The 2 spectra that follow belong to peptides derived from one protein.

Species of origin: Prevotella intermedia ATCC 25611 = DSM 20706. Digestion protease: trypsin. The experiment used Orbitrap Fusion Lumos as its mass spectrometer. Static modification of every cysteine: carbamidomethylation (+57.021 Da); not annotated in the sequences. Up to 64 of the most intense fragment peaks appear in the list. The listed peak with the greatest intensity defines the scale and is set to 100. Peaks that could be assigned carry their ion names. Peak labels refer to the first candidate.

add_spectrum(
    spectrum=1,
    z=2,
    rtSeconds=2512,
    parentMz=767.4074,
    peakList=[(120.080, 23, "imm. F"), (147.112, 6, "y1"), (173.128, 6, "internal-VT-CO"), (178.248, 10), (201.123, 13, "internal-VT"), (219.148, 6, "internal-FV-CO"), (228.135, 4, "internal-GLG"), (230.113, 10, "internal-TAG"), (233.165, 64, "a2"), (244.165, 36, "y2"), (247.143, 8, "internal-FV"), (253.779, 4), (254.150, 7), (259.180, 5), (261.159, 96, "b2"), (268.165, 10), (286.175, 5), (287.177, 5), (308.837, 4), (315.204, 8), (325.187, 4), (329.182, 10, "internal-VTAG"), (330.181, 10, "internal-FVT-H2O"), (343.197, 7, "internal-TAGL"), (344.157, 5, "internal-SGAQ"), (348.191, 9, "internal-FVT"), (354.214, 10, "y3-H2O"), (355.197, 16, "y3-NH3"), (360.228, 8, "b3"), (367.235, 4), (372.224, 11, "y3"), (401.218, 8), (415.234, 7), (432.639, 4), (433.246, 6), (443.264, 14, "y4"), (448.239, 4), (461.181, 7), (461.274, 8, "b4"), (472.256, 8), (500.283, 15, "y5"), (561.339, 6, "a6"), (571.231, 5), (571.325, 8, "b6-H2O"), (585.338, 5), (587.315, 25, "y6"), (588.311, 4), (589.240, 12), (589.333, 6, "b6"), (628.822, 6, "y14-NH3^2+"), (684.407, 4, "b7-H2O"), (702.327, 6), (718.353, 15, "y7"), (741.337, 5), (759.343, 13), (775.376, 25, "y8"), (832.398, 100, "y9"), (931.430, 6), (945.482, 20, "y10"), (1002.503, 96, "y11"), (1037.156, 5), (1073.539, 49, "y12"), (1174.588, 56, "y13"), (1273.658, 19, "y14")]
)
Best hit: LFVTAGLGGMSGAQPK
ID confidence: confident

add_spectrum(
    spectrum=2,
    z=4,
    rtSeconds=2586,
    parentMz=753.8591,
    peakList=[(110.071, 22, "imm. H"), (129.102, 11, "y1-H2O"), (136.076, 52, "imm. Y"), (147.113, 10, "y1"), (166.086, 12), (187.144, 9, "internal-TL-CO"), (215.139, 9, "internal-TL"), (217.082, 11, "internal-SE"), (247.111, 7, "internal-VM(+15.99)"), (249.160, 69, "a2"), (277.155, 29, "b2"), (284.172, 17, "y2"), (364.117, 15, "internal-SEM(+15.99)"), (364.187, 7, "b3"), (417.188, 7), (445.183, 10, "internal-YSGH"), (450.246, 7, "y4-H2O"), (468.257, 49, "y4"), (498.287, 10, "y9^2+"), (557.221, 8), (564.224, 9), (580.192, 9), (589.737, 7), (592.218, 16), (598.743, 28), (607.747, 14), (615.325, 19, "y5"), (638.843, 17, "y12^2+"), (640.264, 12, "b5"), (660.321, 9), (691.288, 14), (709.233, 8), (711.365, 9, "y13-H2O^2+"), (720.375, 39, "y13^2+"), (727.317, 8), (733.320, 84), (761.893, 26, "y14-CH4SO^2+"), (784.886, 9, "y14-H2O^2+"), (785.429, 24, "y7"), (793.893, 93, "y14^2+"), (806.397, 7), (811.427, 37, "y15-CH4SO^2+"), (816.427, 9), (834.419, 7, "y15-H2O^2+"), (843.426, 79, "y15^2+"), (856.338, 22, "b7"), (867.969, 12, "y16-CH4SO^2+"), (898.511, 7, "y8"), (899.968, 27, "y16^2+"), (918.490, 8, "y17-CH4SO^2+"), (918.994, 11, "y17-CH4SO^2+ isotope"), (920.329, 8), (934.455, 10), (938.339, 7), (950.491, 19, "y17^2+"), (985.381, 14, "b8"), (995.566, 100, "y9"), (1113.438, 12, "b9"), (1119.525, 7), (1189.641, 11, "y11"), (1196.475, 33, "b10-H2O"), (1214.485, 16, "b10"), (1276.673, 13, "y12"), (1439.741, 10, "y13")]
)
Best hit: YLSEM(+15.99)TDEQTLVM(+15.99)YSGHPLGLFPSHK
ID confidence: confident

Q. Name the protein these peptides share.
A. Urocanate hydratase (hutU, A0A2A6EE48).

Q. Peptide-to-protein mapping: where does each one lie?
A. YLSEMTDEQTLVMYSGHPLGLFPSHK (146-171), LFVTAGLGGMSGAQPK (242-257).

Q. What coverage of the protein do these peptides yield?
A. 6%, that is 42 of 665 residues.